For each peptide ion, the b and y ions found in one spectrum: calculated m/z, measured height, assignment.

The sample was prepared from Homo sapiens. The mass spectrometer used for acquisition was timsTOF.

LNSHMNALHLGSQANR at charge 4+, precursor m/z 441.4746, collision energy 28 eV
x=1180.618 y=17.8 y11
x=995.538 y=14.3 y9
x=882.454 y=59.3 y8
x=768.378 y=28.3 y14^2
x=768.346 y=65.1 b7
x=745.395 y=100.0 y7
x=724.862 y=30.6 y13^2
x=656.333 y=24.0 y12^2
x=632.311 y=81.0 y6
x=590.813 y=51.2 y11^2
x=575.290 y=46.9 y5
x=509.748 y=34.9 b9^2
x=452.225 y=29.5 b4
x=441.731 y=44.6 y8^2
x=441.219 y=32.9 b8^2
x=360.199 y=32.9 y3

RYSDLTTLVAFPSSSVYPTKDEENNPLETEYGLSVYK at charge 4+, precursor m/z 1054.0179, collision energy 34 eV
x=1547.232 y=15.7 y27^2
x=1473.698 y=28.6 y26^2
x=1408.175 y=19.1 b25^2
x=1398.715 y=19.1 y12
x=1351.153 y=16.0 b24^2
x=1338.140 y=23.1 y23^2
x=1301.662 y=21.5 y11
x=1294.624 y=34.2 y22^2
x=1294.132 y=36.0 b23^2
x=1267.668 y=17.5 b11
x=1245.090 y=28.9 y21^2
x=1188.578 y=24.9 y10
x=1163.558 y=30.2 y20^2
x=1120.600 y=23.4 b10
x=1059.536 y=18.5 y9
x=1049.563 y=43.7 b9
x=958.488 y=16.0 y8
x=950.494 y=21.2 b8
x=944.478 y=23.1 b17^2
x=862.946 y=21.9 b16^2
x=837.410 y=21.2 b7
x=829.445 y=35.4 y7
x=813.412 y=22.2 b15^2
x=769.896 y=13.2 b14^2
x=756.883 y=10.8 y13^2
x=736.362 y=13.5 b6
x=699.861 y=26.8 y12^2
x=666.382 y=32.6 y6
x=635.315 y=45.8 b5
x=634.338 y=42.2 b11^2
x=609.361 y=20.6 y5
x=560.803 y=100.0 b10^2
x=525.285 y=49.5 b9^2
x=522.231 y=10.2 b4
x=496.277 y=21.9 y4
x=475.751 y=43.4 b8^2
x=409.245 y=11.4 y3
x=310.176 y=31.4 y2

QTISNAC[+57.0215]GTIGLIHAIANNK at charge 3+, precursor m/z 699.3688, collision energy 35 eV
x=1321.759 y=21.9 y13
x=1050.605 y=47.5 y10
x=993.584 y=32.0 y9
x=933.996 y=56.2 y18^2
x=880.500 y=14.2 y8
x=877.454 y=51.1 y17^2
x=833.938 y=57.1 y16^2
x=825.935 y=32.0 b16^2
x=776.917 y=39.3 y15^2
x=767.416 y=21.9 y7
x=741.398 y=100.0 y14^2
x=661.383 y=37.9 y13^2
x=632.872 y=79.9 y12^2
x=630.357 y=25.6 y6
x=615.310 y=31.5 b6
x=582.348 y=65.8 y11^2
x=559.320 y=61.2 y5
x=525.806 y=28.8 y10^2
x=446.236 y=19.2 y4
x=384.212 y=64.4 y7^2
x=375.199 y=33.3 y3
x=343.198 y=41.1 b3
x=280.164 y=26.9 y5^2
x=261.156 y=37.0 y2

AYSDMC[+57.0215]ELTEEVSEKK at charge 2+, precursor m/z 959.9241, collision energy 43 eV
x=1482.682 y=44.3 y12
x=1329.497 y=40.0 b11
x=1200.455 y=34.8 b10
x=1191.610 y=100.0 y10
x=970.365 y=33.9 b8
x=949.484 y=66.1 y8
x=857.280 y=58.3 b7
x=848.436 y=46.9 y7
x=728.238 y=81.7 b6
x=719.393 y=52.2 y6
x=568.207 y=32.2 b5
x=491.282 y=82.6 y4
x=437.167 y=82.6 b4

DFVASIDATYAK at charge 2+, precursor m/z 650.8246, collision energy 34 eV
x=1038.547 y=27.5 y10
x=939.478 y=99.7 y9
x=868.441 y=15.6 y8
x=781.409 y=41.5 y7
x=668.325 y=38.6 y6
x=633.324 y=17.2 b6
x=553.298 y=28.8 y5
x=520.240 y=16.6 b5
x=482.261 y=22.7 y4
x=433.208 y=22.0 b4
x=381.213 y=33.2 y3
x=362.171 y=100.0 b3
x=263.103 y=73.1 b2
x=218.150 y=30.0 y2

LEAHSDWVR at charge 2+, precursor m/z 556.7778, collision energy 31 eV
x=999.464 y=58.8 y8
x=938.437 y=23.1 b8
x=870.422 y=52.0 y7
x=839.368 y=24.2 b7
x=799.385 y=62.5 y6
x=662.326 y=100.0 y5
x=653.289 y=42.2 b6
x=575.294 y=53.4 y4
x=538.262 y=25.3 b5
x=460.267 y=30.7 y3
x=451.230 y=10.5 b4
x=274.187 y=39.0 y2
x=243.134 y=81.6 b2

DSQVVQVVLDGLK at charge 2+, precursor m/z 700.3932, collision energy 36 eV
x=1197.720 y=6.1 y11
x=1069.662 y=32.1 y10
x=970.593 y=100.0 y9
x=968.541 y=11.6 b9
x=871.525 y=38.6 y8
x=855.457 y=21.1 b8
x=756.389 y=18.8 b7
x=743.466 y=47.3 y7
x=657.320 y=11.7 b6
x=644.398 y=28.3 y6
x=545.329 y=30.3 y5
x=529.262 y=17.5 b5
x=432.245 y=13.9 y4
x=430.193 y=37.4 b4
x=331.125 y=40.4 b3
x=317.218 y=34.7 y3

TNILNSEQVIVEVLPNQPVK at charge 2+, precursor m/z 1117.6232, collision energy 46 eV
x=1552.858 y=17.6 b14
x=1340.706 y=27.3 b12
x=1334.804 y=33.0 y12
x=1235.736 y=28.2 y11
x=1211.663 y=19.4 b11
x=1122.652 y=13.2 y10
x=1112.595 y=50.7 b10
x=1023.583 y=38.3 y9
x=999.511 y=21.1 b9
x=900.442 y=34.8 b8
x=894.541 y=18.9 y8
x=795.472 y=33.9 y7
x=772.384 y=22.0 b7
x=682.388 y=71.8 y6
x=643.341 y=32.6 b6
x=585.336 y=28.6 y5
x=556.309 y=22.0 b5
x=471.293 y=26.4 y4
x=442.266 y=100.0 b4
x=343.234 y=35.7 y3
x=329.182 y=29.1 b3